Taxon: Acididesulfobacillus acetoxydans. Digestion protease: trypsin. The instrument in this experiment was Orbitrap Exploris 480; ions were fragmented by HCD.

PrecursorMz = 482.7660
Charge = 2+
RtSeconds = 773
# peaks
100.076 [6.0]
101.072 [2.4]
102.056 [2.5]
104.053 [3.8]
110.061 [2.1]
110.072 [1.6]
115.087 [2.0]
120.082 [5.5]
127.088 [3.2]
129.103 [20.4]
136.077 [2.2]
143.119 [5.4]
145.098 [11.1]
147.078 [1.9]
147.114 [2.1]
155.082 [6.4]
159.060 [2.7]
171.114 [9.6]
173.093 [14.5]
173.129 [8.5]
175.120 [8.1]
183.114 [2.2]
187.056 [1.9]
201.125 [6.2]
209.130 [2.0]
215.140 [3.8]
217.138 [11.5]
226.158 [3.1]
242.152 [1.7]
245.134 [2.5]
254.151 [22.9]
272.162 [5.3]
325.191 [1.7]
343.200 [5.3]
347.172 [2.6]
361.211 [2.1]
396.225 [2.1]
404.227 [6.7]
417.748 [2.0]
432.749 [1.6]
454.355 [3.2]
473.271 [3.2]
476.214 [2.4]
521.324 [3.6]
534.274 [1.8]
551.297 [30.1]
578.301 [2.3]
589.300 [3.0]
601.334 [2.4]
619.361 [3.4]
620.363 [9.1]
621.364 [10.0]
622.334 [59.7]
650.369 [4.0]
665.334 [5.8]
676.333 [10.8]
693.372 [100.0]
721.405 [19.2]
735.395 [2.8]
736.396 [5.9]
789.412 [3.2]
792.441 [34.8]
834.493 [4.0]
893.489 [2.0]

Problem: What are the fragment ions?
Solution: 175.120 [y1 +R] | 404.227 [y3 +QT] | 551.297 [y4 +F] | 622.334 [y5 +A] | 693.372 [y6 +A] | 792.441 [y7 +V] | 893.489 [y8 +T] | 173.093 [b2 +AT] | 272.162 [b3 +V] | 343.200 [b4 +A] | 534.274 [y4-17] | 155.082 [b2-18] | 254.151 [b3-18] | 325.191 [b4-18] | 396.225 [b5-18] | 145.098 [a2] | 143.119 [VA-28 internal] | 171.114 [VA internal] | 173.129 [TV-28 internal] | 183.114 [TV-18 internal] | 201.125 [TV internal] | 242.152 [VAA internal] | 347.172 [AFQ internal] | 101.072 [immonium Q] | 120.082 [immonium F]

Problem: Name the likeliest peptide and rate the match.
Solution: ATVAAFQTR - secure